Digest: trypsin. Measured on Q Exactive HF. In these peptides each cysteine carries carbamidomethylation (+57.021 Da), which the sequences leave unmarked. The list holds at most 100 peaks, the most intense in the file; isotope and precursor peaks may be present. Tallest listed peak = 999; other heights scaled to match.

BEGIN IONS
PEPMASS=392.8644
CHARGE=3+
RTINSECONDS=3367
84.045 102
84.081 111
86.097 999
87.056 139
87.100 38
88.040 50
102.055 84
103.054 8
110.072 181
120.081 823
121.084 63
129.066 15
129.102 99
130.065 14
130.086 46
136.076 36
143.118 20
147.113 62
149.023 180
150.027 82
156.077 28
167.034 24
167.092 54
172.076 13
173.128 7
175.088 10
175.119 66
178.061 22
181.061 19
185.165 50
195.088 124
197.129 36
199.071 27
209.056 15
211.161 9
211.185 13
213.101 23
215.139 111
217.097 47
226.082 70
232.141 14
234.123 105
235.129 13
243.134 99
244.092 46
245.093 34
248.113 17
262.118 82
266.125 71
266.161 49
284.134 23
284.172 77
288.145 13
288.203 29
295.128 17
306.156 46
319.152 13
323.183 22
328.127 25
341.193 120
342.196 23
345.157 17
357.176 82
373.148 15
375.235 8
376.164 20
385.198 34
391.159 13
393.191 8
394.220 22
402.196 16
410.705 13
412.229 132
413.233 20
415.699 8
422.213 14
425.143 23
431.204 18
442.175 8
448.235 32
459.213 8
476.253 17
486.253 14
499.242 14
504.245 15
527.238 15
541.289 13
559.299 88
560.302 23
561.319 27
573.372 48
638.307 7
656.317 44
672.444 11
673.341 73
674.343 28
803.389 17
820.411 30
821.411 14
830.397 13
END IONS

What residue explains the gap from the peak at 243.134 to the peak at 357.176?
The difference is 114.042, which corresponds to asparagine (N), residue mass 114.043.

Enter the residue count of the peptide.
10 residues long.

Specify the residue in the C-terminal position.
The residue is lysine (K).

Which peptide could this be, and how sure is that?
{"IENFNFAGHK": "very strong"}

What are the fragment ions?
84.045 [imm E-H2O], 84.081 [imm K-NH3], 86.097 [imm L/I], 87.056 [imm N], 87.100 [imm L/I 13C], 102.055 [imm E], 110.072 [imm H], 120.081 [imm F], 121.084 [imm F 13C], 129.066 [internal AG], 129.102 [y1-H2O], 130.086 [y1-NH3], 147.113 [y1], 167.092 [internal GH-CO], 195.088 [internal GH], 215.139 [a2], 226.082 [internal EN-H2O], 234.123 [internal NF-CO], 235.129 [internal NF-CO 13C], 243.134 [b2], 244.092 [internal EN], 262.118 [internal NF], 266.125 [internal AGH], 266.161 [y2-H2O], 284.172 [y2], 323.183 [y3-H2O], 341.193 [y3], 342.196 [y3 13C], 357.176 [b3], 373.148 [internal ENF-H2O], 376.164 [internal NFN], 391.159 [internal ENF], 394.220 [y4-H2O], 402.196 [y7-NH3(2+)], 410.705 [y7(2+)], 412.229 [y4], 413.233 [y4 13C], 459.213 [y8-NH3(2+)], 476.253 [a4], 504.245 [b4], 559.299 [y5], 560.302 [y5 13C], 656.317 [y6-NH3], 673.341 [y6], 674.343 [y6 13C], 803.389 [y7-NH3], 820.411 [y7], 821.411 [y7 13C]